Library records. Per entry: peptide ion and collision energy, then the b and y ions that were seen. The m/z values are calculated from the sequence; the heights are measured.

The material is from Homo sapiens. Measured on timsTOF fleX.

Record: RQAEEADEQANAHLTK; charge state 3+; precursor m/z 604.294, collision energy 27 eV
307.648	747	b5++
498.303	204	y4
506.265	417	y9++
529.231	999	b9++
569.341	87	y5
614.289	727	b5
683.383	766	y6
685.326	679	b6
725.819	727	b13++
754.421	456	y7
782.361	757	b14++
800.353	514	b7
882.479	301	y8
929.396	495	b8
1128.492	281	b10

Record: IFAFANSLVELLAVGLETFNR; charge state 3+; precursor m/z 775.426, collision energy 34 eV
390.206	897	y6++
436.230	999	y3
666.321	420	y5
836.426	454	y7
923.507	102	y17++
1119.616	227	y10
1205.656	272	b11

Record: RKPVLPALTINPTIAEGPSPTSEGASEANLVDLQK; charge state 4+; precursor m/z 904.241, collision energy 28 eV
450.761	79	y8++
481.325	421	b4
503.282	79	y4
545.361	999	b10++
602.351	648	y5
602.382	789	b11++
687.349	543	y13++
715.435	158	y6
730.865	464	y14++
757.974	570	b14++
793.493	736	b15++
829.478	692	y7
858.014	841	b16++
886.525	377	b17++
900.515	482	y8
921.958	543	y18++
976.630	526	b9
978.568	377	b19++
1029.557	561	y9
1050.508	482	y21++
1077.618	202	b21++
1107.050	482	y22++
1116.589	438	y10
1185.655	692	b23++
1203.757	219	b11
1214.166	210	b24++
1244.648	596	y12
1249.684	245	b25++
1370.188	79	y27++
1450.262	859	b29++

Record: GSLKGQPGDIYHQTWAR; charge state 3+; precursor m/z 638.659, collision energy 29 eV
420.714	860	b9++
443.261	633	b5
481.236	890	y7++
537.778	761	y8++
571.320	692	b6
661.342	772	y5
672.328	999	y11++
736.357	712	y12++
764.868	623	y13++
798.401	356	y6
828.916	801	y14++
840.421	178	b9
885.458	415	y15++
953.505	514	b10
961.464	247	y7
1074.548	415	y8

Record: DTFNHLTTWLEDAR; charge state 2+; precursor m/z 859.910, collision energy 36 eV
361.183	869	y3
603.310	130	y5
615.252	584	b5
728.336	999	b6
789.389	726	y6
829.384	272	b7
890.437	843	y7
991.484	493	y8
1104.568	519	y9
1241.627	389	y10
1355.670	402	y11
1358.638	571	b11
1473.664	234	b12

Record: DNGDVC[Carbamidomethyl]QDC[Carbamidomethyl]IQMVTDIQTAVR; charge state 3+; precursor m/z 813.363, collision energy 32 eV
401.725	185	y7++
402.126	546	b4
446.272	327	y4
452.248	520	y8++
501.194	420	b5
501.783	588	y9++
574.331	319	y5
631.332	646	y11++
661.225	437	b6
687.415	504	y6
789.283	84	b7
802.442	806	y7
825.403	579	y14++
889.432	353	y15++
903.489	999	y8
904.310	386	b8
969.448	504	y16++
1002.558	739	y9
1064.341	76	b9
1133.598	470	y10
1177.425	344	b10
1305.483	168	b11
1436.524	411	b12

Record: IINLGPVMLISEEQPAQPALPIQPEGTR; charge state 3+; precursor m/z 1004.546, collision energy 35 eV
341.218	217	b3
449.243	782	y8++
454.302	113	b4
511.324	443	b5
559.283	603	y5
589.830	971	y11++
653.859	490	y12++
687.342	839	y6
737.904	877	y14++
838.486	481	b8
897.479	659	y8
951.570	999	b9
974.492	519	y18++
1010.563	490	y9
1031.034	584	y19++
1064.654	565	b10
1081.600	500	y10
1151.686	434	b11
1178.653	858	y11
1251.157	179	y23++
1279.668	189	y24++
1306.711	94	y12
1409.771	85	b13
1537.829	170	b14

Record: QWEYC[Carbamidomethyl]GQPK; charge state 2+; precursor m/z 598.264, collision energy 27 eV
429.246	250	y4
444.188	477	b3
589.276	772	y5
752.340	999	y6
767.282	348	b5
824.303	280	b6
881.382	469	y7
952.362	310	b7
1067.462	401	y8

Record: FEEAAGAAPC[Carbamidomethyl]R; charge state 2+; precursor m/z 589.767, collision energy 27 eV
277.118	159	b2
406.161	146	b3
432.202	247	y3
477.198	213	b4
503.239	180	y4
548.235	311	b5
574.277	159	y5
605.257	169	b6
631.298	999	y6
676.294	250	b7
702.335	372	y7
747.331	156	b8
773.372	295	y8
902.415	240	y9
1004.414	237	b10
1031.458	132	y10

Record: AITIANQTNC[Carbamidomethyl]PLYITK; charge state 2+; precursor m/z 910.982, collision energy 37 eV
248.160	468	y2
286.176	275	b3
361.245	282	y3
399.260	282	b4
470.297	340	b5
524.308	980	y4
584.340	378	b6
637.392	173	y5
712.399	692	b7
734.445	858	y6
813.446	282	b8
894.475	999	y7
927.489	295	b9
1008.518	333	y8
1087.520	327	b10
1109.566	922	y9
1237.625	160	y10
1297.657	320	b12
1351.667	243	y11
1422.705	70	y12
1460.720	410	b13
1535.789	128	y13
1573.804	320	b14

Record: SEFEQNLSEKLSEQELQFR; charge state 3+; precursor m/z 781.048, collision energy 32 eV
364.150	525	b3
410.719	598	y6++
450.246	93	y3
493.193	803	b4
518.757	93	y8++
563.330	711	y4
621.251	371	b5
639.346	855	y10++
692.373	639	y5
696.836	844	b12++
735.294	814	b6
747.383	721	y12++
761.357	741	b13++
803.925	453	y13++
820.431	484	y6
848.378	773	b7
860.947	474	y14++
889.908	443	b15++
924.976	793	y15++
946.450	494	b16++
949.474	227	y7
989.497	999	y16++
1010.479	474	b17++
1036.506	330	y8
1063.032	628	y17++
1305.632	93	b11

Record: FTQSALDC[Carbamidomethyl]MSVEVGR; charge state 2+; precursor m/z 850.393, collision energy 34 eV
331.209	572	y3
460.251	624	y4
535.251	541	b5
559.320	520	y5
646.352	437	y6
648.335	416	b6
763.362	708	b7
777.392	385	y7
923.393	520	b8
937.423	208	y8
1052.450	999	y9
1054.433	697	b9
1165.534	541	y10
1236.571	125	y11
1323.603	437	y12
1451.662	260	y13

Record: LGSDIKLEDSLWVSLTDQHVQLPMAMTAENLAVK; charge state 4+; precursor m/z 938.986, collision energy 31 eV
317.218	489	y3
544.345	287	y5
638.325	999	y12++
673.388	670	y6
679.354	638	b12++
694.867	723	y13++
728.888	723	b13++
744.425	500	y7
772.404	542	b14++
828.946	957	b15++
845.473	765	y8
971.504	510	b9
976.513	606	y9
998.503	733	y18++
1047.550	595	y10
1049.027	723	y19++
1105.569	553	y20++
1149.085	510	y21++
1171.620	106	b11
1183.105	712	b21++
1198.619	446	y22++
1239.647	436	b22++
1275.644	255	y12